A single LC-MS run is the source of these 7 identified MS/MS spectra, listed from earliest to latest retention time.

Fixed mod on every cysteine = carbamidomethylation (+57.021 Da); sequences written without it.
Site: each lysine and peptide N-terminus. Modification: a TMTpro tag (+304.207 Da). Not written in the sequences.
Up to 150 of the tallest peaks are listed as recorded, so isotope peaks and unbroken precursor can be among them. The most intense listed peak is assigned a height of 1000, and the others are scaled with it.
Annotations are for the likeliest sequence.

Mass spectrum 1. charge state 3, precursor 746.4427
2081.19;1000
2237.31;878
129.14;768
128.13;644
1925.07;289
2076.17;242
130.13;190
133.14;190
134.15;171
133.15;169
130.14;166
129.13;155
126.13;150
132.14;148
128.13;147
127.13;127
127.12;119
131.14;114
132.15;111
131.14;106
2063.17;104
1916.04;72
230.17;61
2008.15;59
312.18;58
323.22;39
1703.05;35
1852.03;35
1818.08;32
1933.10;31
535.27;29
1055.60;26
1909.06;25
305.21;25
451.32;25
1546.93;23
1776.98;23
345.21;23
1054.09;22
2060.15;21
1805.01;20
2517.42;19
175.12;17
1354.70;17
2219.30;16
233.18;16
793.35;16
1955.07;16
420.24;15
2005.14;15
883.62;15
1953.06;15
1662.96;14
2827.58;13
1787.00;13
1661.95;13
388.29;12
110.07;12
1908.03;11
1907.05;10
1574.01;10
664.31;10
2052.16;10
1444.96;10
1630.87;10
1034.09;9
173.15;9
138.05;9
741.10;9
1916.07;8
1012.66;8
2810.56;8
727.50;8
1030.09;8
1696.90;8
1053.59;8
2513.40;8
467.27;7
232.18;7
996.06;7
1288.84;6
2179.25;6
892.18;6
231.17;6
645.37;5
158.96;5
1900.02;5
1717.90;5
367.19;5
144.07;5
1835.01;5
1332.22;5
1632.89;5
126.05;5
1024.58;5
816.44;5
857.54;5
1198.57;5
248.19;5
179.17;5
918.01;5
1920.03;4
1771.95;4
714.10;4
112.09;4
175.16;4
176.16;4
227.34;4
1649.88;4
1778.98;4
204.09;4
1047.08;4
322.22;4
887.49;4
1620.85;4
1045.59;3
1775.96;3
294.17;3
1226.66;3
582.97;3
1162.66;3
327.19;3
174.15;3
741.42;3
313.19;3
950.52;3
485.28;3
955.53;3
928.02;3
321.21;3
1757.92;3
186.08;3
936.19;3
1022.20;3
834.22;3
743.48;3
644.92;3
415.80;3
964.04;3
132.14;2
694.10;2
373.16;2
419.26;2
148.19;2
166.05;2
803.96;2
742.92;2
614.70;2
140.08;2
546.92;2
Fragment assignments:
ion	m/z
y1	451.32
y2	883.62
y3	1012.66
y4	1444.96
y5	1574.01
y6	1703.05
y7	1818.08
b1	420.24
b2	535.27
b3	664.31
b4	793.35
b6	1354.70
b7	1787.00
precursor	2237.31
whole tag	305.21
reporter ion	126.13
reporter ion	127.12
reporter ion	127.13
reporter ion	128.13
reporter ion	128.13
reporter ion	129.13
reporter ion	129.14
reporter ion	130.13
reporter ion	130.14
reporter ion	131.14
reporter ion	131.14
reporter ion	132.14
reporter ion	132.14
reporter ion	132.15
reporter ion	133.14
reporter ion	133.15
reporter ion	134.15
Sequence: DDEEKEKK (prob. 90%)
Intensity explained: 63%
Order taken from the database: none

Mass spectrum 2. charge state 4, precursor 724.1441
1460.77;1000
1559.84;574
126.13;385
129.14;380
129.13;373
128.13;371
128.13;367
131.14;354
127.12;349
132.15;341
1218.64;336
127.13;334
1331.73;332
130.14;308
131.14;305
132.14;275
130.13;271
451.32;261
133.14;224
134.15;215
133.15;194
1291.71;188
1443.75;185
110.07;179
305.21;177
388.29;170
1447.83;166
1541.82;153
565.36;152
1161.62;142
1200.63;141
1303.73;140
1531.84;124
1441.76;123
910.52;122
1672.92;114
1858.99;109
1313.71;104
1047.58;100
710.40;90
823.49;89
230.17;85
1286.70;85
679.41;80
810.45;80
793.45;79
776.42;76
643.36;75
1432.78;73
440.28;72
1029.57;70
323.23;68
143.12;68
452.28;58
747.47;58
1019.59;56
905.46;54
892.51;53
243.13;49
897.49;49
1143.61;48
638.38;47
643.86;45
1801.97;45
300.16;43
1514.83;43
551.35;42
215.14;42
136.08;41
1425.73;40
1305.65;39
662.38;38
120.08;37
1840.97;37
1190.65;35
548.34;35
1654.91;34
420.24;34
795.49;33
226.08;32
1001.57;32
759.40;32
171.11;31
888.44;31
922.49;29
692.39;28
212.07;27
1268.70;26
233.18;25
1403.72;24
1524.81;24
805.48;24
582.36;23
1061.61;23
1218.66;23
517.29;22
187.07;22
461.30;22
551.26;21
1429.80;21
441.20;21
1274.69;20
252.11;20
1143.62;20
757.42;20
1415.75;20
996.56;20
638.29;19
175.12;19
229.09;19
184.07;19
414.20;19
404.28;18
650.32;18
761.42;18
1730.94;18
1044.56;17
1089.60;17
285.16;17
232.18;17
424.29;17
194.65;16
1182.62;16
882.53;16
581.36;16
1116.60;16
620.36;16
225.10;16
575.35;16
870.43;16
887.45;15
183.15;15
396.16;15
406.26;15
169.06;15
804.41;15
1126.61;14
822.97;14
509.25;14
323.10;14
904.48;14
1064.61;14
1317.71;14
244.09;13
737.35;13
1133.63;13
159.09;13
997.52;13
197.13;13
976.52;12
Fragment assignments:
ion	m/z
y1	451.32
y2	565.36
y3	679.41
y4	793.45
y5	922.49
b3	710.40
b4	823.49
b5	910.52
b6	1047.58
b7	1161.62
b8	1218.64
b9	1331.73
b10	1460.77
b11	1559.84
b12	1672.92
b13	1801.97
b14	1858.99
y2-NH3	548.34
y3-NH3	662.38
y4-NH3	776.42
y5-H2O	904.48
y5-NH3	905.46
b3-H2O	692.39
b4-H2O	805.48
b5-H2O	892.51
b6-H2O	1029.57
b7-H2O	1143.61
b8-H2O	1200.63
b9-H2O	1313.71
b10-NH3	1443.75
b11-H2O	1541.82
b12-H2O	1654.91
b14-H2O	1840.97
a1	406.26
a4	795.49
a5	882.53
a6	1019.59
a7	1133.63
a8	1190.65
a9	1303.73
a10	1432.78
a11	1531.84
int(GI-CO)	143.12
int(EG-H2O)	169.06
int(GI)	171.11
int(EG)	187.07
int(IE-CO)	215.14
int(SH)	225.10
int(EN-H2O)	226.08
int(NN)	229.09
int(IE)	243.13
int(EN)	244.09
int(HN)	252.11
int(NGI)	285.16
int(GIE)	300.16
int(SHNG)	396.16
int(NGIE)	414.20
immonium H	110.07
immonium Y	136.08
whole tag	305.21
reporter ion	126.13
reporter ion	127.12
reporter ion	127.13
reporter ion	128.13
reporter ion	128.13
reporter ion	129.13
reporter ion	129.14
reporter ion	130.13
reporter ion	130.14
reporter ion	131.14
reporter ion	131.14
reporter ion	132.14
reporter ion	132.15
reporter ion	133.14
reporter ion	133.15
reporter ion	134.15
Sequence: ELYLSHNGIEVIEGLENNNK (prob. 99%)
Intensity explained: 81%
Order taken from the database: E1-Y3

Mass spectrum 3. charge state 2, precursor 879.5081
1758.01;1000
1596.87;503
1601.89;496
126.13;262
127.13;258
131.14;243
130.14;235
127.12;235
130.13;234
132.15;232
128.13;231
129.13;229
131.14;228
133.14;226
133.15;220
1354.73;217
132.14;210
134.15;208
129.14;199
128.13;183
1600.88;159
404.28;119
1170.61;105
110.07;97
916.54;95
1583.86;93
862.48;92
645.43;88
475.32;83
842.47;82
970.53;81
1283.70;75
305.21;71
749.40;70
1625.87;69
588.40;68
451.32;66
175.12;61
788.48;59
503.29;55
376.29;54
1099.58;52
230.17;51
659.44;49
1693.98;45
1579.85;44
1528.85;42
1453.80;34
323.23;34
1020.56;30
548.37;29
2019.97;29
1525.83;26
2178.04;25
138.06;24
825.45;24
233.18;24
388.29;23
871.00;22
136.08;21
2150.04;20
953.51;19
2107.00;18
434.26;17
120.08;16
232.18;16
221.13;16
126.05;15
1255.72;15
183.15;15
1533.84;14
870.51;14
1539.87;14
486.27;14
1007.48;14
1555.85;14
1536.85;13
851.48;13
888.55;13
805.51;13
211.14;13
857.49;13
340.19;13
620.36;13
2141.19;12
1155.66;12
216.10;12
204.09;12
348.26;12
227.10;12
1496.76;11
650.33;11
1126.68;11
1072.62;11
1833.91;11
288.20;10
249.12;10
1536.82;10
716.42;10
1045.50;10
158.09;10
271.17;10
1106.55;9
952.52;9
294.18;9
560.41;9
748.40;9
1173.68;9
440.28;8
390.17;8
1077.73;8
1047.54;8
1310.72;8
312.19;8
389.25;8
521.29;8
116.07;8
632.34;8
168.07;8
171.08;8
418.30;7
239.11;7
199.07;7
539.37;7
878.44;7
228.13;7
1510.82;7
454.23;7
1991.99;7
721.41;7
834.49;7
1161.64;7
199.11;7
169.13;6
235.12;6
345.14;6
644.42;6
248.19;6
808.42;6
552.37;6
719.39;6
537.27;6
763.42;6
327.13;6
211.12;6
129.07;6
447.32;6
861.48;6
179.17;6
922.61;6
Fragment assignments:
ion	m/z
y1	175.12
y2	288.20
y3	389.25
y4	503.29
y5	632.34
y7	842.47
y8	970.53
y9	1099.58
y10	1170.61
y11	1283.70
y12	1354.73
b1	404.28
b2	475.32
b3	588.40
b4	659.44
b5	788.48
b6	916.54
b8	1126.68
b9	1255.72
y1-NH3	158.09
y2-NH3	271.17
y4-NH3	486.27
y7-NH3	825.45
y8-H2O	952.52
y8-NH3	953.51
a1	376.29
a2	447.32
a3	560.41
a6	888.55
precursor-H2O++	870.51
precursor-NH3++	871.00
precursor	1758.01
int(PLE)	340.19
int(PLEN)	454.23
whole tag	305.21
reporter ion	126.13
reporter ion	127.12
reporter ion	127.13
reporter ion	128.13
reporter ion	128.13
reporter ion	129.13
reporter ion	129.14
reporter ion	130.13
reporter ion	130.14
reporter ion	131.14
reporter ion	131.14
reporter ion	132.14
reporter ion	132.15
reporter ion	133.14
reporter ion	133.15
reporter ion	134.15
Sequence: VALAEQPLENTIR (prob. 99%)
Intensity explained: 68%
Order taken from the database: P7-L8

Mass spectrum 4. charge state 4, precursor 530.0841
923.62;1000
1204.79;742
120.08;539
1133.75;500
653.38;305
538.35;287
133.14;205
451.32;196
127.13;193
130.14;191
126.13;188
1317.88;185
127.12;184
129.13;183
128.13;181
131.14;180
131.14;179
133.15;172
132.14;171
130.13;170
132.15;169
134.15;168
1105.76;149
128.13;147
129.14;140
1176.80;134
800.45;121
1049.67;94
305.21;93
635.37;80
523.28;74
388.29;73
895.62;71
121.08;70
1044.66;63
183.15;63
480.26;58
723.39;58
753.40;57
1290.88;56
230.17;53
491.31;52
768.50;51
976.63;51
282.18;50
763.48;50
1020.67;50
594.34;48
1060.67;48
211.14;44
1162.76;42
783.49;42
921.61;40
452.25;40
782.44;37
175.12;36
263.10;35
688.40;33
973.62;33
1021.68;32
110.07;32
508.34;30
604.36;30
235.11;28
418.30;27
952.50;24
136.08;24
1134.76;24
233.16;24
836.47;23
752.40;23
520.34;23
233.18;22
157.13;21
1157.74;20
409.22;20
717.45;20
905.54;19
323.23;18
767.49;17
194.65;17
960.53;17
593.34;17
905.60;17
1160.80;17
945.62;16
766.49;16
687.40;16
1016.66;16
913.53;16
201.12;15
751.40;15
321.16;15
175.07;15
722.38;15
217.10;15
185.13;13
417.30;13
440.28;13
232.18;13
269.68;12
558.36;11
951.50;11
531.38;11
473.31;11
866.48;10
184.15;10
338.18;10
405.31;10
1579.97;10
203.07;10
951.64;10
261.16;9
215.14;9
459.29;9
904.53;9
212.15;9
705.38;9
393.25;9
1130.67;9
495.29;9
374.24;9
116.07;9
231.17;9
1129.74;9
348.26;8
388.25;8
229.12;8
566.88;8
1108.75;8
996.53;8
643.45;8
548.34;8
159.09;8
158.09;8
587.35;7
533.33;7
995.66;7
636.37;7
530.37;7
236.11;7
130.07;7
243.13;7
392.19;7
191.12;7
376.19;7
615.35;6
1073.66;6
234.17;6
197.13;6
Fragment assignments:
ion	m/z
y1	451.32
y2	538.35
y2++	269.68
y3	653.38
y4	800.45
y5	913.53
b2	491.31
b3	923.62
b4	1020.67
b5	1133.75
b6	1204.79
b7	1317.88
b9	1579.97
y2-H2O	520.34
y3-H2O	635.37
y4-H2O	782.44
b2-H2O	473.31
b3-H2O	905.60
a3	895.62
a5	1105.76
a6	1176.80
int(LA-CO)	157.13
int(DS-CO)	175.07
int(PL-CO)	183.15
int(LA)	185.13
int(DS)	203.07
int(PL)	211.14
int(LF-CO)	233.16
int(FD-CO)	235.11
int(LF)	261.16
int(FD)	263.10
int(PLA)	282.18
int(LFD)	376.19
int(KPL)	643.45
immonium F	120.08
whole tag	305.21
reporter ion	126.13
reporter ion	127.12
reporter ion	127.13
reporter ion	128.13
reporter ion	128.13
reporter ion	129.13
reporter ion	129.14
reporter ion	130.13
reporter ion	130.14
reporter ion	131.14
reporter ion	131.14
reporter ion	132.14
reporter ion	132.15
reporter ion	133.14
reporter ion	133.15
reporter ion	134.15
immonium F isotope	121.08
int(PL-CO) isotope	184.15
int(PL) isotope	212.15
int(LF-CO) isotope	234.17
int(FD-CO) isotope	236.11
b4 isotope	1021.68
b5 isotope	1134.76
Sequence: SVKPLALFDSK (prob. 99%)
Intensity explained: 80%
Order taken from the database: S1-V2
Likely interfering peptide: M[Oxidation]ALDIEIAAYR (3+, m/z 529.29): y1 175.12, y2 338.18, y3 409.22, y4 480.26, b2 523.28, y5 593.34, b3 636.37, y6 722.38, b4 751.40

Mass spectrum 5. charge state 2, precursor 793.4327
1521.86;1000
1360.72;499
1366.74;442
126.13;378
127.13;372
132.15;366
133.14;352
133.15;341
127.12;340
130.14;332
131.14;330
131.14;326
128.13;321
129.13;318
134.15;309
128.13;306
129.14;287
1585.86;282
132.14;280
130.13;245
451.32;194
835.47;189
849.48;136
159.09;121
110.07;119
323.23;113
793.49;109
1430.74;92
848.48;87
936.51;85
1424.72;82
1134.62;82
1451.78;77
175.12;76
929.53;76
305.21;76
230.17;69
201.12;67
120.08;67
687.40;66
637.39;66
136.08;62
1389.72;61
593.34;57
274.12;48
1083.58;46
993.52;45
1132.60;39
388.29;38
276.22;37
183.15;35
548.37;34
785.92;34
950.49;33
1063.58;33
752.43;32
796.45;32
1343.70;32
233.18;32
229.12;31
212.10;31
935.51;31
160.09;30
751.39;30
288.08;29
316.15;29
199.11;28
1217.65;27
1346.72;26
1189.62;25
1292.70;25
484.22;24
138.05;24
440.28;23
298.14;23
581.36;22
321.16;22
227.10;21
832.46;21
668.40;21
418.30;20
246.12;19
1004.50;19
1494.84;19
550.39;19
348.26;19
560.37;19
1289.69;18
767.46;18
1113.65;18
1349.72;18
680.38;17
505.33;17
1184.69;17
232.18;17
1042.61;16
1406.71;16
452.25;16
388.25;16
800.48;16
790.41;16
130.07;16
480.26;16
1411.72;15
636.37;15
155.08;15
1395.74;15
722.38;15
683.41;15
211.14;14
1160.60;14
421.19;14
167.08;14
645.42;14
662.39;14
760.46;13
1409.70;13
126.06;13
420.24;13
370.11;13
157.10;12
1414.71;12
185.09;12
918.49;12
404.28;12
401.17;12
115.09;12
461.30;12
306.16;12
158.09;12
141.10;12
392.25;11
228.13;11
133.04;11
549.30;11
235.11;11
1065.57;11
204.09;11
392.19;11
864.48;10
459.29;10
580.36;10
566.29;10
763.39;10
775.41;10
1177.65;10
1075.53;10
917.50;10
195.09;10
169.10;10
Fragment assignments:
ion	m/z
y1	175.12
y4	480.26
y5	593.34
y6	722.38
y7	835.47
y8	950.49
y9	1063.58
y10	1134.62
b1	452.25
b3	636.37
b5	864.48
b6	993.52
b8	1177.65
y1-NH3	158.09
y2-NH3	321.16
y3-NH3	392.19
b2-CH4SO	459.29
b4-CH4SO	687.40
b5-CH4SO	800.48
b6-CH4SO	929.53
b7-CH4SO	1042.61
b8-CH4SO	1113.65
b9-CH4SO	1184.69
precursor	1585.86
immonium Y	136.08
whole tag	305.21
reporter ion	126.13
reporter ion	127.12
reporter ion	127.13
reporter ion	128.13
reporter ion	128.13
reporter ion	129.13
reporter ion	129.14
reporter ion	130.13
reporter ion	130.14
reporter ion	131.14
reporter ion	131.14
reporter ion	132.14
reporter ion	132.15
reporter ion	133.14
reporter ion	133.15
reporter ion	134.15
Sequence: M[Oxidation]ALDIEIAAYR (prob. 90%)
Intensity explained: 55%
Order taken from the database: A9-Y10

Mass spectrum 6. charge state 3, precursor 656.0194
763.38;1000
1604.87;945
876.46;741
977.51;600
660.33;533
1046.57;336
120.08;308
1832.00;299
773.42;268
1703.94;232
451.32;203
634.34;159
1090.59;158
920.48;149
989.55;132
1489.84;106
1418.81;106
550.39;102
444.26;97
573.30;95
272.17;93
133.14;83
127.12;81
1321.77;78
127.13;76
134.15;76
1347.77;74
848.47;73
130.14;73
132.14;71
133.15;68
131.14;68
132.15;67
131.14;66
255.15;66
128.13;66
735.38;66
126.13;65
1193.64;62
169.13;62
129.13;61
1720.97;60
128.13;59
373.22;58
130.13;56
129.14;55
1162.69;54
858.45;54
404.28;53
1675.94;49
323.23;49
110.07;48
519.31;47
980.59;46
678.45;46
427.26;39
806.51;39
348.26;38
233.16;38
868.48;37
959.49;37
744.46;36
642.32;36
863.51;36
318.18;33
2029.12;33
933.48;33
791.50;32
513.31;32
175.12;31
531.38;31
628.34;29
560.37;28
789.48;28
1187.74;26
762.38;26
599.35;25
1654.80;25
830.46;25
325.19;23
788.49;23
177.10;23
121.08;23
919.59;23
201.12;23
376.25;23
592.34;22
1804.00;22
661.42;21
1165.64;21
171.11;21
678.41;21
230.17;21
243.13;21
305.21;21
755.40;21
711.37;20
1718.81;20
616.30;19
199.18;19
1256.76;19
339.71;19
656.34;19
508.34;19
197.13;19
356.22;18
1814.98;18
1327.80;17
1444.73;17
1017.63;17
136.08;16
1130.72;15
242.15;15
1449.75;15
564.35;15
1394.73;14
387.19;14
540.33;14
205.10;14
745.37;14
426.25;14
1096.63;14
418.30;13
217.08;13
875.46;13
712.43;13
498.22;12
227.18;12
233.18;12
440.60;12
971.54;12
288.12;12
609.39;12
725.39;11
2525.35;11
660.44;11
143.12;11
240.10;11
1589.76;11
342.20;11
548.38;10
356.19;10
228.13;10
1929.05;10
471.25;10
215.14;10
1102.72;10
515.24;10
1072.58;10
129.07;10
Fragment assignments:
ion	m/z
y1	175.12
y2	272.17
y3	373.22
y4	444.26
y5	573.30
y6	660.33
y7	773.42
y8	920.48
y9	977.51
y10	1090.59
b1	404.28
b2	519.31
b3	634.34
b4	763.38
b5	876.46
b6	989.55
b7	1046.57
b8	1193.64
y2-NH3	255.15
y3-NH3	356.19
y4-H2O	426.25
y6-H2O	642.32
y7-H2O	755.40
y9-H2O	959.49
y10-H2O	1072.58
b4-H2O	745.37
b5-H2O	858.45
b6-H2O	971.54
a4	735.38
a5	848.47
a8	1165.64
int(LG-CO)	143.12
int(LG)	171.11
int(GF-CO)	177.10
int(IL-CO)	199.18
int(IS)	201.12
int(GF)	205.10
int(EI-CO)	215.14
int(SE)	217.08
int(IL)	227.18
int(EI)	243.13
int(SEA)	288.12
int(LGF)	318.18
int(EIL)	356.22
int(DEIL)	471.25
immonium F	120.08
whole tag	305.21
reporter ion	126.13
reporter ion	127.12
reporter ion	127.13
reporter ion	128.13
reporter ion	128.13
reporter ion	129.13
reporter ion	129.14
reporter ion	130.13
reporter ion	130.14
reporter ion	131.14
reporter ion	131.14
reporter ion	132.14
reporter ion	132.15
reporter ion	133.14
reporter ion	133.15
reporter ion	134.15
immonium F isotope	121.08
Sequence: VDDEILGFISEATPR (prob. 99%)
Intensity explained: 63%
Order taken from the database: none

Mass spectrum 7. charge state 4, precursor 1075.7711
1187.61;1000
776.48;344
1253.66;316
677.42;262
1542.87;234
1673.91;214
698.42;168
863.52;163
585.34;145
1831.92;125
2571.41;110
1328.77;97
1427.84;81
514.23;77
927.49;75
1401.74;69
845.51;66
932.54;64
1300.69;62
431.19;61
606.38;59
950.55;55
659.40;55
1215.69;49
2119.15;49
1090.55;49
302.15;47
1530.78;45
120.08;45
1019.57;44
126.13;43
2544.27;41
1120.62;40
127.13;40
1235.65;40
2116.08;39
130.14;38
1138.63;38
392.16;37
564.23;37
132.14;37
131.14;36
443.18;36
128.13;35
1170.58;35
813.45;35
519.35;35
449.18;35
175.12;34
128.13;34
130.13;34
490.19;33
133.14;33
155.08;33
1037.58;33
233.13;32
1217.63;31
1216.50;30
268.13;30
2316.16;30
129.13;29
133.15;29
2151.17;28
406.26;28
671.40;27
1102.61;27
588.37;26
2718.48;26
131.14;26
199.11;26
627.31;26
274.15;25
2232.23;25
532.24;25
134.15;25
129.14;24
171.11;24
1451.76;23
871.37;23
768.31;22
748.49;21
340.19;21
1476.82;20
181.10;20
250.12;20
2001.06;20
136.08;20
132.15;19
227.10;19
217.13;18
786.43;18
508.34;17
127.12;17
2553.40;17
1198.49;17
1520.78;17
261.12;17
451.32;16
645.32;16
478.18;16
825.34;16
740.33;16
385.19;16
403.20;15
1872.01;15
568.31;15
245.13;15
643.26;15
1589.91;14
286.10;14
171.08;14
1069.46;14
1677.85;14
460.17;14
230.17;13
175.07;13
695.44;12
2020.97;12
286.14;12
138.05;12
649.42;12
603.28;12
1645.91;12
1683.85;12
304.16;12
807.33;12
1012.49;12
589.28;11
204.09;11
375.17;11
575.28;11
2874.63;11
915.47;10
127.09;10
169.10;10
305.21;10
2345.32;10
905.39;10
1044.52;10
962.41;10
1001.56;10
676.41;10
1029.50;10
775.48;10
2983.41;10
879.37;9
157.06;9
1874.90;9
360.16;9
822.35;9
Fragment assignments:
ion	m/z
y1	175.12
y2	304.16
y5	585.34
y6	698.42
y7	813.45
y8	927.49
y9	1090.55
y10	1187.61
y11	1300.69
y12	1401.74
y13	1530.78
y14	1677.85
y16	1831.92
b1	406.26
b2	519.35
b3	606.38
b4	677.42
b5	776.48
b6	863.52
b7	950.55
b8	1037.58
b9	1138.63
b10	1253.66
b12	1451.76
b17	2020.97
y5-NH3	568.31
y10-NH3	1170.58
y27-CH4SO	2983.41
b3-H2O	588.37
b4-H2O	659.40
b6-H2O	845.51
b7-H2O	932.54
b8-H2O	1019.57
b9-H2O	1120.62
b10-H2O	1235.65
b13-H2O	1520.78
b14-H2O	1683.85
a4	649.42
a5	748.49
int(GP-CO)	127.09
int(GP)	155.08
int(SS-H2O)	157.06
int(PA)	169.10
int(AV)	171.11
int(SS)	175.07
int(PT-H2O)	181.10
int(PT)	199.11
int(PF-CO)	217.13
int(PY-CO)	233.13
int(PF)	245.13
int(PY)	261.12
int(PTS-H2O)	268.13
int(PTS)	286.14
int(FGP)	302.15
int(PYN)	375.17
int(PFM[Oxidation])	392.16
int(PGFE)	431.19
int(GPFM[Oxidation])	449.18
int(PYND)	490.19
int(PGFET)	532.24
int(PTSYD)	564.23
int(PYNDL)	603.28
int(PGFETI)	645.32
immonium F	120.08
immonium Y	136.08
whole tag	305.21
reporter ion	126.13
reporter ion	127.12
reporter ion	127.13
reporter ion	128.13
reporter ion	128.13
reporter ion	129.13
reporter ion	129.14
reporter ion	130.13
reporter ion	130.14
reporter ion	131.14
reporter ion	131.14
reporter ion	132.14
reporter ion	132.15
reporter ion	133.14
reporter ion	133.15
reporter ion	134.15
Sequence: TLSAVSSSTDPTSYDGFGPFM[Oxidation]PGFETIPYNDLPALER (prob. 99%)
Intensity explained: 71%
Order taken from the database: P11-T12, S13-F17, G18-M21, P22-G23, P33-L35

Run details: Species: Rattus norvegicus. Conditions of this sample: material: hippocampus; time: young adult (8 weeks old at start); tmt mix: ethanol gavage and water gavage rats; fraction: 22. The proteins were cleaved with trypsin. These spectra were measured on Q Exactive HF.